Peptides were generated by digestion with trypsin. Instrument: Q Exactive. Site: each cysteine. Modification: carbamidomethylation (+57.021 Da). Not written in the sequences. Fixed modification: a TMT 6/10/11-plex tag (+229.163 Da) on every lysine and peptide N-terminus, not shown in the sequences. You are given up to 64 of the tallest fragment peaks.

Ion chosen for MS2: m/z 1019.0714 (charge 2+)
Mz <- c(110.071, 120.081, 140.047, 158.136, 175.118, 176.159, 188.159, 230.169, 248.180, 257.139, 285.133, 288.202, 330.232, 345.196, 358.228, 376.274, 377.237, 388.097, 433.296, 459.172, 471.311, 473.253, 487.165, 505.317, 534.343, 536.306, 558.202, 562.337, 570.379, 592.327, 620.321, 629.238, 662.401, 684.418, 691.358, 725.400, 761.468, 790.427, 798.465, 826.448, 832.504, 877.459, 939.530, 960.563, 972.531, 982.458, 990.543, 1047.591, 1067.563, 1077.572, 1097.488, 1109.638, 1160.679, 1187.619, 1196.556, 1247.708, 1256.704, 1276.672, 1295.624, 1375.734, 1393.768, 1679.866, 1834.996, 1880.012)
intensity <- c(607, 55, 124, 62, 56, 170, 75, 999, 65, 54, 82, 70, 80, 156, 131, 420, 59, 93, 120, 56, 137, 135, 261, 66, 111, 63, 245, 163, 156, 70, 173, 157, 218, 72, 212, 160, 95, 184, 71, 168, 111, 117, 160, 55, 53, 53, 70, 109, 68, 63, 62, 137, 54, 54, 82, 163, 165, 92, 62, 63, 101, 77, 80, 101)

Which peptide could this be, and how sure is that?
DQFAVSLSQAVGATGK 0.99

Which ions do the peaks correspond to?
| m/z | ion |
|---|---|
| 120.081 | immonium F |
| 230.169 | tag ion |
| 345.196 | b1 |
| 376.274 | y1 |
| 433.296 | y2 |
| 473.253 | b2 |
| 534.343 | y3 |
| 592.327 | a3 |
| 620.321 | b3 |
| 662.401 | y5 |
| 691.358 | b4 |
| 761.468 | y6 |
| 790.427 | b5 |
| 832.504 | y7 |
| 877.459 | b6 |
| 960.563 | y8 |
| 972.531 | b7-H2O |
| 990.543 | b7 |
| 1047.591 | y9 |
| 1077.572 | b8 |
| 1160.679 | y10 |
| 1187.619 | b9-H2O |
| 1247.708 | y11 |
| 1276.672 | b10 |
| 1375.734 | b11 |

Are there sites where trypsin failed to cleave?
Missed cleavages: none.

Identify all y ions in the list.
y1, y2, y3, y5, y6, y7, y8, y9, y10 and y11.